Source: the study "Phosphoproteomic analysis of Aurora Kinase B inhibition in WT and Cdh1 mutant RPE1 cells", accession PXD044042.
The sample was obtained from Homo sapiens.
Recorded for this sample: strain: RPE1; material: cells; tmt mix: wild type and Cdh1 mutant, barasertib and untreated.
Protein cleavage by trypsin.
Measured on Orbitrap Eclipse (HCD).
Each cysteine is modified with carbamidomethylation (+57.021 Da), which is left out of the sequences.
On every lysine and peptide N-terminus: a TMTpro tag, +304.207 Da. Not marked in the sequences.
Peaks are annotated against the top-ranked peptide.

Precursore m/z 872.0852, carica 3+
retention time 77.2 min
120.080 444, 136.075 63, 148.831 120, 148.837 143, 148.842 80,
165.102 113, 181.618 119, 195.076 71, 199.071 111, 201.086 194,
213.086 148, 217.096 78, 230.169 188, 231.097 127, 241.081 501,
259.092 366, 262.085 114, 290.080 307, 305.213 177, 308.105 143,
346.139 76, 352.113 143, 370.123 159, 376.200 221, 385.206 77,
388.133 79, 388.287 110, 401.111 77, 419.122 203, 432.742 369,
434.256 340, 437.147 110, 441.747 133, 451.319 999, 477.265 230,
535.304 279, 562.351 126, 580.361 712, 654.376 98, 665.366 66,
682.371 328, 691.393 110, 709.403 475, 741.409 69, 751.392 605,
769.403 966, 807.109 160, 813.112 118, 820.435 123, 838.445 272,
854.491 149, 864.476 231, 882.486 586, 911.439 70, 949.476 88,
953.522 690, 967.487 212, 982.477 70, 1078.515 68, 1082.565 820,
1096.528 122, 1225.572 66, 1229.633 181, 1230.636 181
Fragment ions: 451.32: y1 +K | 580.36: y2 +E | 709.40: y3 +E | 838.45: y4 +E | 967.49: y5 +E | 1096.53: y6 +E | 1225.57: y7 +E | 434.26: b1 +E | 535.30: b2 +T | 682.37: b3 +F | 769.40: b4 +S | 882.49: b5 +L | 953.52: b6 +A | 1082.57: b7 +E | 1229.63: b8 +F | 562.35: y2-H2O | 691.39: y3-H2O | 820.44: y4-H2O | 949.48: y5-H2O | 1078.52: y6-H2O | 751.39: b4-H2O | 864.48: b5-H2O | 654.38: a3 | 741.41: a4 | 854.49: a5 | 201.09: internal AE | 231.10: internal EE-CO | 241.08: internal EE-H2O | 259.09: internal EE | 262.09: internal CE-CO | 290.08: internal CE | 308.11: internal FC | 370.12: internal EEE-H2O | 388.13: internal EEE | 401.11: internal CEE-H2O | 419.12: internal CEE | 437.15: internal EFC | 120.08: imm(F) | 305.21: intact tag | 1230.64: b8 isotope
Top candidate: ETFSLAEFCEEEEEEK - near certain, 99%
Formula: C101[13C]14H174N20[15N]4O42S | Intensity explained: 79% | Cleavages seen: 15 of 15 | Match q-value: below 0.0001 | Source protein: Protein FAM114A2 (FAM114A2, Q9NRY5) | Organism: Homo sapiens | Precursor neutral mass: 2613.234 Da | Residues whose order the peaks leave open: none